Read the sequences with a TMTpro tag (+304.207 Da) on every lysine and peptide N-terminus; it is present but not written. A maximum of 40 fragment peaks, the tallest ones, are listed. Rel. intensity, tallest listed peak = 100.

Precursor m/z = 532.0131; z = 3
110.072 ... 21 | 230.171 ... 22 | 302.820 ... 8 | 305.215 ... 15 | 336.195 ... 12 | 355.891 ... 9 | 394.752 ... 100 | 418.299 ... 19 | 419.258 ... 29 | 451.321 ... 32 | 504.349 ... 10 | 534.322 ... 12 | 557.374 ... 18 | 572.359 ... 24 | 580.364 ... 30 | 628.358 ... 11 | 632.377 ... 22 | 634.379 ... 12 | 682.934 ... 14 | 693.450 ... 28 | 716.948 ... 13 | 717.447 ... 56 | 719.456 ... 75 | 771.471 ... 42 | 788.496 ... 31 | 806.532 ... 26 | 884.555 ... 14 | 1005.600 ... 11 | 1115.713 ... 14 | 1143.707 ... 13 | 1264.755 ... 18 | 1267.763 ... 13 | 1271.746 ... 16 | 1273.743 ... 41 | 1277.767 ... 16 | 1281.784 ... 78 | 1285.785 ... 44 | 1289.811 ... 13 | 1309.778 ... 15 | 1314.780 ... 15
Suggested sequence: IRVDILEK
Estimated probability: 99%
Modified residues: only the fixed ones
Calculated mass: 1593.0111 Da
Taxon: Mus musculus
Order not fixed by the main ion series: R2-D4
Peak annotations:
y1: 451.321
y2: 580.364
y3: 693.450
y4: 806.532
b1: 418.299
b4: 788.496
b4²⁺: 394.752
b7: 1143.707
b7²⁺: 572.359
b2-NH3: 557.374
b4-NH3: 771.471
b5-NH3: 884.555
a7: 1115.713
intact tag: 305.215

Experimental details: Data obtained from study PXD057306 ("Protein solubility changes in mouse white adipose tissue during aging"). Sample: Mus musculus. Sample details: run type: fraction series; material: white adipose tissue; fraction: basic pH reverse phase fraction 40. Digestion of the proteins employed trypsin. Mass spectrometer: Q Exactive HF. Fragmentation method: HCD.